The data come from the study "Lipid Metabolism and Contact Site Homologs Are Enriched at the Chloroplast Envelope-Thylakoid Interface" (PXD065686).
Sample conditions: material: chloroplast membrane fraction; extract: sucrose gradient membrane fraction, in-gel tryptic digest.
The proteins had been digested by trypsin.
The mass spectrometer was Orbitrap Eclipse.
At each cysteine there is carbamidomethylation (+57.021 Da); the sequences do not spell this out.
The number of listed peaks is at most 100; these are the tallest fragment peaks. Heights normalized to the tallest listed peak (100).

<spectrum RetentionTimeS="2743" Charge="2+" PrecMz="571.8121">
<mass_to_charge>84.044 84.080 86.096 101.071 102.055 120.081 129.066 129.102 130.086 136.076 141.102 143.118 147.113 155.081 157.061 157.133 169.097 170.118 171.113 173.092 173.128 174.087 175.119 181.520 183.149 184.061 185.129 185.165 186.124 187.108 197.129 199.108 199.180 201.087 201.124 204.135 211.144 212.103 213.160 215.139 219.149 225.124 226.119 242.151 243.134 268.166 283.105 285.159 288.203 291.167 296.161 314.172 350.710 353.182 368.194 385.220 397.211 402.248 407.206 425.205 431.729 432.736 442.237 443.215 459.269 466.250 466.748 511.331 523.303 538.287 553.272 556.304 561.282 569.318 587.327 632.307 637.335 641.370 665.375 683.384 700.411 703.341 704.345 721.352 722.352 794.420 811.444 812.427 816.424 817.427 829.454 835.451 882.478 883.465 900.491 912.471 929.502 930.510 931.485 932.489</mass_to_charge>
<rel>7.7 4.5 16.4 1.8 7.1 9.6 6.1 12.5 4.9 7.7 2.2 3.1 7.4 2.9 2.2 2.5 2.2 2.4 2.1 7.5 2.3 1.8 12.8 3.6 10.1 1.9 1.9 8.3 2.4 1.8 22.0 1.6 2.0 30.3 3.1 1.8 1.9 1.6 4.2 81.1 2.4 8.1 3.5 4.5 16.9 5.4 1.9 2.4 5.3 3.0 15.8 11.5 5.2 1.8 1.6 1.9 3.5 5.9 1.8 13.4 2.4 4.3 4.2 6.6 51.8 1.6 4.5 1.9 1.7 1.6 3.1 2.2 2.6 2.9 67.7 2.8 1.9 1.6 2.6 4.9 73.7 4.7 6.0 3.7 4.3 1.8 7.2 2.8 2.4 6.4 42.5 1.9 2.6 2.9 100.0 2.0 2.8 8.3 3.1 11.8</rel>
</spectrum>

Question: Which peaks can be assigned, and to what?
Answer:
175.119  y1
288.203  y2
402.248  y3
459.269  y4
587.327  y5
700.411  y6
350.710  y6^2
829.454  y7
900.491  y8
243.134  b2
314.172  b3
443.215  b4
556.304  b5
385.220  y3-17
442.237  y4-17
683.384  y6-17
811.444  y7-18
812.427  y7-17
882.478  y8-18
883.465  y8-17
225.124  b2-18
296.161  b3-18
425.205  b4-18
538.287  b5-18
102.055  a1
215.139  a2
157.133  internal IA-28
173.092  internal AE-28
185.129  internal IA
201.087  internal AE
242.151  internal LQ
84.044  E-18 immonium
86.096  L/I immonium
101.071  Q immonium

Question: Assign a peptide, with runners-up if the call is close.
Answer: EIAELQGNLR, high

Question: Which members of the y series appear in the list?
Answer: y1, y2, y3, y4, y5, y6, y7 and y8.

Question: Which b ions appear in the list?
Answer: b2, b3, b4 and b5.

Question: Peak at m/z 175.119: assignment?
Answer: m/z 175.119 = y1; the last residue (R), charge 1+.